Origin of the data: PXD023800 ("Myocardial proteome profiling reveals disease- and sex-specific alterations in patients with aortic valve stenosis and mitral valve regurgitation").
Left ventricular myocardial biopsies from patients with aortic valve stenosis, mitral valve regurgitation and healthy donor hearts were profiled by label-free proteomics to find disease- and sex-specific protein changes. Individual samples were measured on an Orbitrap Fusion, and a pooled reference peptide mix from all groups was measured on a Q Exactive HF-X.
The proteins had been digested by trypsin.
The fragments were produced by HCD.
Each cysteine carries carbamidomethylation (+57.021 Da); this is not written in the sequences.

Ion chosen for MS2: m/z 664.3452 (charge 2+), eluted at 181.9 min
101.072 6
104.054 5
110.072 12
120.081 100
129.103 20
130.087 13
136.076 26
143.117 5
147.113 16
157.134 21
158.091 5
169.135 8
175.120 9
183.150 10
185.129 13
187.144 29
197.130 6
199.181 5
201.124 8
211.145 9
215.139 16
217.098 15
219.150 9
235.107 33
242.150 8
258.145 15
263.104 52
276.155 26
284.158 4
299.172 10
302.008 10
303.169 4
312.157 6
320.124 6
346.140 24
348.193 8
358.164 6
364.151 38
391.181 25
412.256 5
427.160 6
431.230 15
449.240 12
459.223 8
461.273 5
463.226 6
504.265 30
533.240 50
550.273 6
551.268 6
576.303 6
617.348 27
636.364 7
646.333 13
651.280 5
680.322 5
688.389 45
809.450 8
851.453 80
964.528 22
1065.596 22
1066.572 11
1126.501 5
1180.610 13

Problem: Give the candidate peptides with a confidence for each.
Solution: FDTLYAILDEK
Chance of being right: 0.99

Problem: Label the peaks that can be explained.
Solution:
m/z 120.081: immonium F
m/z 129.103: y1-H2O
m/z 130.087: y1-NH3
m/z 136.076: immonium Y
m/z 147.113: y1
m/z 157.134: internal AI-CO
m/z 185.129: internal AI
m/z 187.144: internal TL-CO
m/z 197.130: internal TL-H2O
m/z 215.139: internal TL
m/z 235.107: a2
m/z 258.145: y2-H2O
m/z 263.104: b2
m/z 276.155: y2
m/z 346.140: b3-H2O
m/z 348.193: internal LYA
m/z 358.164: internal LDE
m/z 364.151: b3
m/z 391.181: y3
m/z 449.240: internal TLYA
m/z 459.223: b4-H2O
m/z 461.273: internal LYAI
m/z 504.265: y4
m/z 617.348: y5
m/z 688.389: y6
m/z 851.453: y7
m/z 964.528: y8
m/z 1065.596: y9
m/z 1180.610: y10

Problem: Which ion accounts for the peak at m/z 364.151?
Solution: The peak at m/z 364.151 comes from b3, that is, the first 3 residues (FDT), charge 1+.